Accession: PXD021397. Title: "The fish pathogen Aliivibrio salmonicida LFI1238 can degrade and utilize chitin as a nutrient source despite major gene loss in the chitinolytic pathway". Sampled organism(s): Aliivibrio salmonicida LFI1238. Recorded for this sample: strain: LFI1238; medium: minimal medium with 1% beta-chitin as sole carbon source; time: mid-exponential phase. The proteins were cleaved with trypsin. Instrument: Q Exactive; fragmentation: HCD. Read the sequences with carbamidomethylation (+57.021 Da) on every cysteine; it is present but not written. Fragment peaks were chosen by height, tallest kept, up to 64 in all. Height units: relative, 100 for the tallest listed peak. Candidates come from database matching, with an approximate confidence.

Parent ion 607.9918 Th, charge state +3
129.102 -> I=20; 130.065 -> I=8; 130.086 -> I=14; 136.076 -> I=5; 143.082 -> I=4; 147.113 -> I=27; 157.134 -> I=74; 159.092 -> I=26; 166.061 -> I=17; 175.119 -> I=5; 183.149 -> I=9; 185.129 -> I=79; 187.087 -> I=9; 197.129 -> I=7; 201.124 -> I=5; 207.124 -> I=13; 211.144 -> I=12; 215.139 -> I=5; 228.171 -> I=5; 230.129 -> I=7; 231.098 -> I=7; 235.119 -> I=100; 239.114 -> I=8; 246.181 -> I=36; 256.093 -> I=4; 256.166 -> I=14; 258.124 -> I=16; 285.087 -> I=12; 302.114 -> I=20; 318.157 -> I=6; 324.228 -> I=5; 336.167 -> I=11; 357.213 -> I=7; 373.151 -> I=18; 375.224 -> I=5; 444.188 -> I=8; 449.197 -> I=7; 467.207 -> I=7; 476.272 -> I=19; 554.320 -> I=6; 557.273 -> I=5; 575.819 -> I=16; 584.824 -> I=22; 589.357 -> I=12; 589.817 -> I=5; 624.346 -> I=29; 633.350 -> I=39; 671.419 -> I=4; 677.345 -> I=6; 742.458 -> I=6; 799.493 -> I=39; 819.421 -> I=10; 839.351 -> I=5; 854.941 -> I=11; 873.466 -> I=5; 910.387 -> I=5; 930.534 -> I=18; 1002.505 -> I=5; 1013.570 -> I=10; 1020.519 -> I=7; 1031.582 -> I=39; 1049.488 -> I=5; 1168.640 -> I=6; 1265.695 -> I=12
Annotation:
- int PH, 235.119
- b2, 185.129
- a2, 157.134
- y7, 799.493
- y9, 1031.582
- y11(2+), 633.350
- y2, 246.181
- y11-18(2+), 624.346
- y1, 147.113
- imm W, 159.092
- y10(2+), 584.824
- y1-18, 129.102
- int WD, 302.114
- y4, 476.272
- y8, 930.534
- int AWD, 373.151
- int AW, 258.124
- y10-18(2+), 575.819
- y1-17, 130.086
- b3, 256.166
- int PH-28, 207.124
- y11, 1265.695
- y5, 589.357
- int PI, 211.144
- int PHT, 336.167
- y15(2+), 854.941
- y14(2+), 819.421
- y9-18, 1013.570
- int PI-28, 183.149
- int HT, 239.114
- int AAWD, 444.188
- y4-17(2+), 230.129
- int TE, 231.098
- y3-18, 357.213
- int PHTM, 467.207
- int IT-18, 197.129
- int PIITE, 554.320
- y10, 1168.640
- int PHT-18, 318.157
- int PHTMPI, 677.345
- a3, 228.171
- int PII, 324.228
- y3, 375.224
- int IT, 215.139
- b5, 557.273
- int AA, 143.082
Shortlist:
1. IAAWDPHTMPIITEVK: 0.99
Elemental formula: C84H132N20O23S
Monoisotopic mass: 1820.9495 Da
Precursor error: +2.2 ppm
Backbone bonds with an ion: 13 of 15
Protein match: DNA-directed RNA polymerase subunit beta' (rpoC, B6ENR2)
Location: 1017-1032
Taxon: Aliivibrio salmonicida
Measured neutral mass: 1820.954 Da
Residues the ladder does not order: W4-D5, P10-I11